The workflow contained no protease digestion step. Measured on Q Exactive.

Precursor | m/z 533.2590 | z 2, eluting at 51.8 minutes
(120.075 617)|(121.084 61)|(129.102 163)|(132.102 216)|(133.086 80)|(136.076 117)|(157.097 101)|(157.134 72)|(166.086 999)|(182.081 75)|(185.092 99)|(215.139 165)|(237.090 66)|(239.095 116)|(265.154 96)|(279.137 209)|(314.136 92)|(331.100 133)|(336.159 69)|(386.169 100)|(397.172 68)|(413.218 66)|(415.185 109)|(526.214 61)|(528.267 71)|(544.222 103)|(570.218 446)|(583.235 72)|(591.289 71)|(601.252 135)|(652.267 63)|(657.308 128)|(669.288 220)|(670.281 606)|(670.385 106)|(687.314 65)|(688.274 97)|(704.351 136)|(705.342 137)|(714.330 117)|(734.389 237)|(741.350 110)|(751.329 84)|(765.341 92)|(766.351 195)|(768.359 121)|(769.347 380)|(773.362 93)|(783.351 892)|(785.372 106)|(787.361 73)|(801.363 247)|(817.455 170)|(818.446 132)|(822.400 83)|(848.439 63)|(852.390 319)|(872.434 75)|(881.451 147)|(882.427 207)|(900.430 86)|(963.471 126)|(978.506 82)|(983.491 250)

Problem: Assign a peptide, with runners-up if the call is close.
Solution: IPSETEGSVF
Probability correct: 99%

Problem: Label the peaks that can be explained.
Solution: y1 166.086, y2 265.154, internal-PSE 314.136, internal-PSET 415.185, b5 528.267, internal-PSETE 544.222, b6 657.308, b7 714.330, a8 773.362, b8-H2O 783.351, b8 801.363, a9 872.434, b9-H2O 882.427, b9 900.430

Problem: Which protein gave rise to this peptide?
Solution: General transcription factor 3C polypeptide 6 (GTF3C6, Q969F1), residues 197 to 206.